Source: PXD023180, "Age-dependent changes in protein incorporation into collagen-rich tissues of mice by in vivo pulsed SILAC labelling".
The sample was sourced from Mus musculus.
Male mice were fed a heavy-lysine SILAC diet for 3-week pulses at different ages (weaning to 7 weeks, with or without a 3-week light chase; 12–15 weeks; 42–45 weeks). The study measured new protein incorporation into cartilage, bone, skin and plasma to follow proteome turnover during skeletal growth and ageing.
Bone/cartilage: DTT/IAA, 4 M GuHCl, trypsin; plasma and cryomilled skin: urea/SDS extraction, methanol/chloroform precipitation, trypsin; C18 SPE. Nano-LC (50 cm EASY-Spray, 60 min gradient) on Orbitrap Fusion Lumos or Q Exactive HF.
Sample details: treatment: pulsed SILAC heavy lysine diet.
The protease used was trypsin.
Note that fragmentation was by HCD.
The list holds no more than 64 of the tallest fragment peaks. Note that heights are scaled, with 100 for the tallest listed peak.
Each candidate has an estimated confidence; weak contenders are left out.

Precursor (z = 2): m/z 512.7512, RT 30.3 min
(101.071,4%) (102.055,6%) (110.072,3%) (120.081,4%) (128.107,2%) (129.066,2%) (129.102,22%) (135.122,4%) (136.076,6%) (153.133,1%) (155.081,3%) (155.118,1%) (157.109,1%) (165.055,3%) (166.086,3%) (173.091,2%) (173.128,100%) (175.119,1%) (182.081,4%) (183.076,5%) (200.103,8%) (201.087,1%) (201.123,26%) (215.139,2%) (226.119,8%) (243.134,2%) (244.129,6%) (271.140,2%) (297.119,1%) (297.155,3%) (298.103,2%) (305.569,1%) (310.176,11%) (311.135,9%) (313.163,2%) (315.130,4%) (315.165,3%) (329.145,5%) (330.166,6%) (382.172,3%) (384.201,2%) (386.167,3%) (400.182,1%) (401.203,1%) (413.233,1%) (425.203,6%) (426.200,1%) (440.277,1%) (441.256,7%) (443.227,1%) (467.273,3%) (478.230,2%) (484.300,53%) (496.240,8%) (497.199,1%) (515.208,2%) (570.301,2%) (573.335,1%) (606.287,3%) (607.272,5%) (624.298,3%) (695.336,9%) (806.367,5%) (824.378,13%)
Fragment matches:
m/z 182.081: y1 +Y
m/z 310.176: y2 +K
m/z 425.203: y3 +D
m/z 496.240: y4 +A
m/z 624.298: y5 +Q
m/z 695.336: y6 +A
m/z 824.378: y7 +E
m/z 201.123: b2 +SL
m/z 330.166: b3 +E
m/z 401.203: b4 +A
m/z 478.230: y4-H2O
m/z 606.287: y5-H2O
m/z 607.272: y5-NH3
m/z 806.367: y7-H2O
m/z 173.128: a2
m/z 173.091: internal EA-CO
m/z 183.076: internal EA-H2O
m/z 200.103: internal AQ
m/z 201.087: internal EA
m/z 215.139: internal LE-CO
m/z 243.134: internal LE
m/z 244.129: internal DK
m/z 271.140: internal AQA
m/z 311.135: internal EAQ-H2O
m/z 315.130: internal QAD
m/z 315.165: internal ADK
m/z 329.145: internal EAQ
m/z 386.167: internal AQAD
m/z 400.182: internal EAQA
m/z 443.227: internal QADK
m/z 101.071: imm(Q)
m/z 102.055: imm(E)
m/z 136.076: imm(Y)
Assignment: SLEAQADKY (99%)
Mods: none | Molecular formula: C44H69N11O17 | Calculated monoisotopic mass: 1023.4873 Da | Error: +0.5 ppm | Matched intensity: 64% | Source protein: Tropomyosin beta chain (Tpm2, P58774) | Position in protein: 206-214 | Peptide ends: one end was not made by the enzyme